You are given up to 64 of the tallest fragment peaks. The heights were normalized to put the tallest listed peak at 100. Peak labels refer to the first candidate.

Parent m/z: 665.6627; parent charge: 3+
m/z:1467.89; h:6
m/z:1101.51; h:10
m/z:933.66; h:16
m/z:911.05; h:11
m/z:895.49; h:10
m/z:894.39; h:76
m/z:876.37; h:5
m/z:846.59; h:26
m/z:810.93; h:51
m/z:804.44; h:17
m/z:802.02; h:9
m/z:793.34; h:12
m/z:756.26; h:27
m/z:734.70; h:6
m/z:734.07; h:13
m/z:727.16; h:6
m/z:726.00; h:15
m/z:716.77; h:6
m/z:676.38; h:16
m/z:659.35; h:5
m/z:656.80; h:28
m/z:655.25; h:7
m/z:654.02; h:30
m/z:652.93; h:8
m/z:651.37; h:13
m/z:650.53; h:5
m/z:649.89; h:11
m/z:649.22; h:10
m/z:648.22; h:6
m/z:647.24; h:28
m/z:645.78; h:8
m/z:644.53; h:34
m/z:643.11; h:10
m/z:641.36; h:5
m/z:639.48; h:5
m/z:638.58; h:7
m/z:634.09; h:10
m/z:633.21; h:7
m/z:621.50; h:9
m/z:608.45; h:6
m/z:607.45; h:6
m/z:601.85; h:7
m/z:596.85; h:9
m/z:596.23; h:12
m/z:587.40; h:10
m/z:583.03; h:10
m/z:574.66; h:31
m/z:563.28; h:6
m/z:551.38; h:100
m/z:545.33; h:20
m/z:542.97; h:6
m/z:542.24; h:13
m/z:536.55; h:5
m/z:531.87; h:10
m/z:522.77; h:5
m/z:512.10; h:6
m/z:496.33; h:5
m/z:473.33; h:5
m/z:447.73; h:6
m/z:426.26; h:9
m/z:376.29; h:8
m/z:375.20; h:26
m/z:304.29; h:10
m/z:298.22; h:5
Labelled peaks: 304.29 y2 +ER; 375.20 y3 +A; 545.33 y4 +K[Acetyl]; 676.38 y5 +M; 804.44 y6 +Q; 1101.51 y9 +PAE; 551.38 y9^2; 601.85 y10^2 +T; 563.28 b3 +[TMT6plex]-AYV; 793.34 b5 +DD; 894.39 b6 +T; 447.73 b6^2; 496.33 b7^2 +P; 531.87 b8^2 +A; 596.23 b9^2 +E; 726.00 b11^2 +QM; 810.93 b12^2 +K[Acetyl]; 846.59 b13^2 +A; 911.05 b14^2 +E; 542.24 y9-H2O^2; 876.37 b6-H2O; 522.77 b8-H2O^2; 587.40 b9-H2O^2; 651.37 b10-H2O^2; 802.02 b12-H2O^2; 376.29 y3 13C; 895.49 b6 13C
Top candidate: [TMT6plex]-AYVDDTPAEQMK[Acetyl]AER
Confidence in the match: 99%
Modified residues: a TMT 6/10/11-plex tag on the N-terminus and acetylation on K12; Elemental formula: C82[13C]4H136N21[15N]O30S; Calculated monoisotopic mass: 1993.9618 Da; Bond coverage: 11 of 14; Source protein: Bifunctional glutamate/proline--tRNA ligase (EPRS1, P07814); Location: 289-303; Measured neutral mass: 1993.966 Da; Order not fixed by the main ion series: A1-V3

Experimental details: Sample organism: Homo sapiens. Recorded for this sample: material: cells; health: high grade serous ovarian cancer; extract: acetyl-lysine peptide enrichment (acetylome); multiplexed conditions: cell line pairs (platinum-sensitive and resistant), carboplatin 8 h, 24 h or vehicle, plus bridge channel. For digestion, trypsin was used. The mass spectrometer used was Orbitrap Fusion, with CID as the fragmentation method. MS2 resolution: low (0.5 m/z tolerance).